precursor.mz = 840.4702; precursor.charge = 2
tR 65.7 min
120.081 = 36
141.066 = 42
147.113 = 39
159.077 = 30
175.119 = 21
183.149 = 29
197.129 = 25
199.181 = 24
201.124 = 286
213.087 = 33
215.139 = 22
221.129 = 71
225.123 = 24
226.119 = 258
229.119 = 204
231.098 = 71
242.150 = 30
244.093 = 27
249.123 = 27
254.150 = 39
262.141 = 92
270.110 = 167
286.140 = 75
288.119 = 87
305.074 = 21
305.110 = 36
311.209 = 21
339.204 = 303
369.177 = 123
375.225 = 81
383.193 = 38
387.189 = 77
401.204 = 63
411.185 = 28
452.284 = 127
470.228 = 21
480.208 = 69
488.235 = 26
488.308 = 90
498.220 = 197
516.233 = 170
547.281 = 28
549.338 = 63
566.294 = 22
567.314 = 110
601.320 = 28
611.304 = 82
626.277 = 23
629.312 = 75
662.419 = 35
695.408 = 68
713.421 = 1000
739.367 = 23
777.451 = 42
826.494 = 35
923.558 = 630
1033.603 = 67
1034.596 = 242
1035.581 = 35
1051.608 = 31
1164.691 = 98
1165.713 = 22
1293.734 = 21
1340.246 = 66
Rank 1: DLGTEIQPIPQIIDK, 99%
Molecular formula: C75H126N18O25
Calculated monoisotopic mass: 1678.9142 Da
Cleavages seen: 12 of 14
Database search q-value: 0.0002
Species: Sordaria macrospora
Order taken from the database: D1-L2, P10-Q11
Peak annotations:
120.081 = 36 <unassigned>
141.066 = 42 <int(GT-H2O)>
147.113 = 39 <y1>
159.077 = 30 <int(GT)>
175.119 = 21 <unassigned>
183.149 = 29 <unassigned>
197.129 = 25 <unassigned>
199.181 = 24 <unassigned>
201.124 = 286 <a2>
213.087 = 33 <int(TE-H2O)>
215.139 = 22 <unassigned>
221.129 = 71 <unassigned>
225.123 = 24 <unassigned>
226.119 = 258 <int(QP)>
229.119 = 204 <b2>
231.098 = 71 <int(TE)>
242.150 = 30 <int(IQ)>
244.093 = 27 <unassigned>
249.123 = 27 <unassigned>
254.150 = 39 <unassigned>
262.141 = 92 <y2>
270.110 = 167 <int(GTE-H2O)>
286.140 = 75 <b3>
288.119 = 87 <int(GTE)>
305.074 = 21 <unassigned>
305.110 = 36 <unassigned>
311.209 = 21 <unassigned>
339.204 = 303 <int(IQP)>
369.177 = 123 <b4-H2O>
375.225 = 81 <y3>
383.193 = 38 <unassigned>
387.189 = 77 <b4>
401.204 = 63 <int(LGTE)>
411.185 = 28 <unassigned>
452.284 = 127 <int(IQPI)>
470.228 = 21 <unassigned>
480.208 = 69 <unassigned>
488.235 = 26 <a5>
488.308 = 90 <y4>
498.220 = 197 <b5-H2O>
516.233 = 170 <b5>
547.281 = 28 <unassigned>
549.338 = 63 <int(PIPQI)>
566.294 = 22 <unassigned>
567.314 = 110 <int(PQIID)>
601.320 = 28 <a6>
611.304 = 82 <b6-H2O>
626.277 = 23 <unassigned>
629.312 = 75 <b6>
662.419 = 35 <int(PIPQII)>
695.408 = 68 <y6-H2O>
713.421 = 1000 <y6>
739.367 = 23 <b7-H2O>
777.451 = 42 <unassigned>
826.494 = 35 <y7>
923.558 = 630 <y8>
1033.603 = 67 <y9-H2O>
1034.596 = 242 <y9-NH3>
1035.581 = 35 <unassigned>
1051.608 = 31 <y9>
1164.691 = 98 <y10>
1165.713 = 22 <unassigned>
1293.734 = 21 <y11>
1340.246 = 66 <unassigned>

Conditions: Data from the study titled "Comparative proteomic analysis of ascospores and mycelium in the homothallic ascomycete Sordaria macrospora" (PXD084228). Sample: Sordaria macrospora. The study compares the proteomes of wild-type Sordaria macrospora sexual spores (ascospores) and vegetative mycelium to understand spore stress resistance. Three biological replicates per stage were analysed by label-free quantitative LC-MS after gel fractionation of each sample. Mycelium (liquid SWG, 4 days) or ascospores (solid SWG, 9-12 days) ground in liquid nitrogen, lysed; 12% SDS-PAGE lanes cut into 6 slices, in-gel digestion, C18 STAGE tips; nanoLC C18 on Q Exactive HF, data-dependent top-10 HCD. Recorded for this sample: genotype: wild type; medium: SWG medium. The digestion used trypsin. MS/MS on Q Exactive HF, fragmentation by HCD.